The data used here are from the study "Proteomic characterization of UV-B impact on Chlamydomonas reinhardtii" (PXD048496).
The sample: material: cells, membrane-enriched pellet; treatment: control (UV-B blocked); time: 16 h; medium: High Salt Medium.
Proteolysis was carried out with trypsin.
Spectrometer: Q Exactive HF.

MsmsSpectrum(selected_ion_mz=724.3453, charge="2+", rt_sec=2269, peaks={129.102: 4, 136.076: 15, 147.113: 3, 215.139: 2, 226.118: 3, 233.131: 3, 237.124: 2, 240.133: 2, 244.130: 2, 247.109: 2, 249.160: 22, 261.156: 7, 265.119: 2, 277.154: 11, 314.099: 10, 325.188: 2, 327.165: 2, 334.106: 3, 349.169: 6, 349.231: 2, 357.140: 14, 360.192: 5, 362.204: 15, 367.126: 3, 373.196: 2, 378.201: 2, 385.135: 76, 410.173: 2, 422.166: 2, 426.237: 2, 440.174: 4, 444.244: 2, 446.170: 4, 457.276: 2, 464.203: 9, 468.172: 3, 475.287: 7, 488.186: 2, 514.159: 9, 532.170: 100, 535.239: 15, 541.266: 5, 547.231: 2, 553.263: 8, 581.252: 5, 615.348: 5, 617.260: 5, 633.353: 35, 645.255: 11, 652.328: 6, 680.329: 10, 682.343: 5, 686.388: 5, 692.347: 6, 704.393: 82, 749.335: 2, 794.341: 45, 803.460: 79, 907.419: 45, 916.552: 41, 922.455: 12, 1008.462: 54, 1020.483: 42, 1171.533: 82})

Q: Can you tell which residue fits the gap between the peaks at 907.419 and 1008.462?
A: A difference of 101.043 is observed; it matches threonine (T), residue mass 101.048.

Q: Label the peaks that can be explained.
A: 147.113 y1 | 349.169 y3 | 464.203 y4 | 535.239 y5 | 794.341 y7 | 907.419 y8 | 1008.462 y9 | 1171.533 y10 | 277.154 b2 | 541.266 b4 | 129.102 y1-H2O | 244.130 y2-H2O | 249.160 a2 | 360.192 int LYT-H2O | 378.201 int LYT | 446.170 int C(+57.02)VAD | 136.076 Imm-Y

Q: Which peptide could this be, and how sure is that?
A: {"YLYTLC(+57.02)VADSDK": "99%"}